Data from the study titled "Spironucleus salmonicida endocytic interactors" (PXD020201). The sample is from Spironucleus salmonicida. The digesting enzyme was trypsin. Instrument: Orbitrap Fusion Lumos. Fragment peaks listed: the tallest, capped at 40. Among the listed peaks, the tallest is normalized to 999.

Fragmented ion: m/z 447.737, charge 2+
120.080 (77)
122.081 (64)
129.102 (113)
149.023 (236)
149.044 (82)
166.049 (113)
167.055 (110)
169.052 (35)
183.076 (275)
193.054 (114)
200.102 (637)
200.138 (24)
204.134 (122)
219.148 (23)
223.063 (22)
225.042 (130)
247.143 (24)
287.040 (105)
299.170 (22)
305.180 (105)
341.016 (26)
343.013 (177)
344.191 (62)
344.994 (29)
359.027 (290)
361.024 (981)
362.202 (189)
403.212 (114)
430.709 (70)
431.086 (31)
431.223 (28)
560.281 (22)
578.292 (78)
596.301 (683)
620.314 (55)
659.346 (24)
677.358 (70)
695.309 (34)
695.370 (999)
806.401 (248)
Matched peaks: 204.134 [y2 +GK], 305.180 [y3 +T], 362.202 [y4 +G], 596.301 [y6 +FS], 695.370 [y7 +V], 200.102 [b2 +AQ], 299.170 [b3 +V], 129.102 [y1-H2O], 344.191 [y4-H2O], 431.223 [y5-H2O], 578.292 [y6-H2O], 677.358 [y7-H2O], 806.401 [y8-NH3], 403.212 [y8-H2O(2+)], 183.076 [b2-NH3], 219.148 [internal VF-CO], 247.143 [internal VF], 120.080 [immonium F]
Top candidate: AQVFSGTGK
Est. probability: 0.99
PTMs: none
Cleavages seen: 5 of 8
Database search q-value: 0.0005
Neutral mass: 893.459 Da